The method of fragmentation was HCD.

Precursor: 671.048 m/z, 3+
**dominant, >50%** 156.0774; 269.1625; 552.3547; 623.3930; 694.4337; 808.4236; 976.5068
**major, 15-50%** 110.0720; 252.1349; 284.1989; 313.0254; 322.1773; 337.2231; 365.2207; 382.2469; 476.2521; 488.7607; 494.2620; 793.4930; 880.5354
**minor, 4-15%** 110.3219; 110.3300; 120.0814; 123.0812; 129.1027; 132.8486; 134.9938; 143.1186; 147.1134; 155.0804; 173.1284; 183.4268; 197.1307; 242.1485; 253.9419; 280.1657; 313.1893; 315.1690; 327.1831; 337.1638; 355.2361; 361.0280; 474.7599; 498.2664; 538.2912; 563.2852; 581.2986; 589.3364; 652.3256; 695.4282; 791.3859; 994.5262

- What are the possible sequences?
  * [Gln->pyro-Glu]-QLPPGLESLNVSVAAGILLH - very high

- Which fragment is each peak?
  m/z 110.07: immonium H
m/z 155.08: internal PG
m/z 156.08: y_1
m/z 197.13: a_2
m/z 252.13: internal PPG
m/z 269.16: y_2
m/z 284.20: internal GIL
m/z 313.19: internal AAGI
m/z 315.17: internal SLN
m/z 322.18: b_3
m/z 355.24: internal AGIL
m/z 365.22: internal LPPG
m/z 382.25: y_3
m/z 476.25: b_5
m/z 494.26: internal PPGLE
m/z 552.35: y_5
m/z 581.30: internal PPGLES
m/z 589.34: b_6
m/z 623.39: y_6
m/z 694.43: y_7
m/z 793.49: y_8
m/z 880.54: y_9

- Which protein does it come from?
  rRNA methyltransferase 1, mitochondrial (MRM1, Q6IN84), residues 282 to 301.

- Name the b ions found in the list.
  b3, b5 and b6.

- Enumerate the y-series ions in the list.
  y1, y2, y3, y5, y6, y7, y8 and y9.